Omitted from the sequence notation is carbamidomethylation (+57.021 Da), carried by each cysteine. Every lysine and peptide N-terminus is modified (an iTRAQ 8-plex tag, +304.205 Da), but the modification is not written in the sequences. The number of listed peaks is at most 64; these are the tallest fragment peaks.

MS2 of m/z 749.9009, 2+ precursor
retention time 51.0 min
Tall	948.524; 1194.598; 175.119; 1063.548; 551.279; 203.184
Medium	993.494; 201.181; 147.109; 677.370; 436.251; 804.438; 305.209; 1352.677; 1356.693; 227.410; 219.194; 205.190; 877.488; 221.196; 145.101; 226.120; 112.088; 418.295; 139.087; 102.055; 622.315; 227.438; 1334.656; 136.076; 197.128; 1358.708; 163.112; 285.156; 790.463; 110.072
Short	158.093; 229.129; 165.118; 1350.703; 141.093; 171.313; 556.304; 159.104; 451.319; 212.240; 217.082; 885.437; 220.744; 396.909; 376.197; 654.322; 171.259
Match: MDASLGNLFAR (0.99)
PTMs: only the fixed ones
Mass error: -2.9 ppm
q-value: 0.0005
Precursor neutral mass: 1497.787 Da
Ion assignments:
imm. R-17: 112.088
y1-17: 158.093
y1: 175.119
y2-17: 229.129
internal-LGN: 285.156
cleaved tag: 305.209
y3-17: 376.197
b1: 436.251
b2: 551.279
b3: 622.315
y6: 677.370
y8: 877.488
y9: 948.524
b7: 993.494
y10: 1063.548

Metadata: The specimen is from Capra hircus. Conditions of this sample: strain: Anhui white goat; material: ovary; itraq mix: prepubertal and pubertal ovaries. The enzyme used for digestion was trypsin. Acquired on Q Exactive HF.